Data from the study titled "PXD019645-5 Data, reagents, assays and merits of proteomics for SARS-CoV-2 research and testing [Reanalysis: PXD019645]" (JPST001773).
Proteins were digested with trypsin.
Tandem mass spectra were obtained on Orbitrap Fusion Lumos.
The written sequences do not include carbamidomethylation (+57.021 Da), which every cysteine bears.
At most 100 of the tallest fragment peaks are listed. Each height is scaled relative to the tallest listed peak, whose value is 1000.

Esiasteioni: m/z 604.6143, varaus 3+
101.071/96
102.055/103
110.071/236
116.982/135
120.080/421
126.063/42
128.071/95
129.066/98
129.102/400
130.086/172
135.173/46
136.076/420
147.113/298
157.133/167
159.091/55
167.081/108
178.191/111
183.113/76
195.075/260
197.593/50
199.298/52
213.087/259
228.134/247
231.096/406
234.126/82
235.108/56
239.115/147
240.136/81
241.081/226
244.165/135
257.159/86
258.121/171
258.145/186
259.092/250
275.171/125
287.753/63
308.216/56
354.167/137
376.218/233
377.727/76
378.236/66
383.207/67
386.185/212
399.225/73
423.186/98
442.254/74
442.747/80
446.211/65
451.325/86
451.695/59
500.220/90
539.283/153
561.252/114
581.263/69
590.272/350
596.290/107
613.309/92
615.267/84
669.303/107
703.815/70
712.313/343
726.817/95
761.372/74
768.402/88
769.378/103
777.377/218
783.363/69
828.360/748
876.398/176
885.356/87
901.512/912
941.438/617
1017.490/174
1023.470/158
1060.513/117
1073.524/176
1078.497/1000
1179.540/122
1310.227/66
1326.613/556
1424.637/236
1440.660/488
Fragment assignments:
  147.113 y1
  275.171 y2
  376.218 y3
  539.283 y4
  828.360 y6
  941.438 y7
  1078.497 y8
  1179.540 y9
  590.272 y9^2
  1326.613 y10
  1440.660 y11
  777.377 y12^2
  259.092 b2
  129.102 y1-H2O
  130.086 y1-NH3
  257.159 y2-H2O
  258.145 y2-NH3
  581.263 y9-H2O^2
  712.313 y11-NH3^2
  241.081 b2-H2O
  354.167 b3-H2O
  102.055 a1
  231.096 a2
  228.134 internal-LN
  239.115 internal-TH
  101.071 imm Q
  110.071 imm H
  120.080 imm F
  136.076 imm Y
Possible peptides:
1) EELNFTHICEYTQK | 0.99
Precursor mass error: +0.8 ppm
Cleavages seen: 11 of 13
Precursor neutral mass: 1810.821 Da
Order not shown by the fragments: C9-E10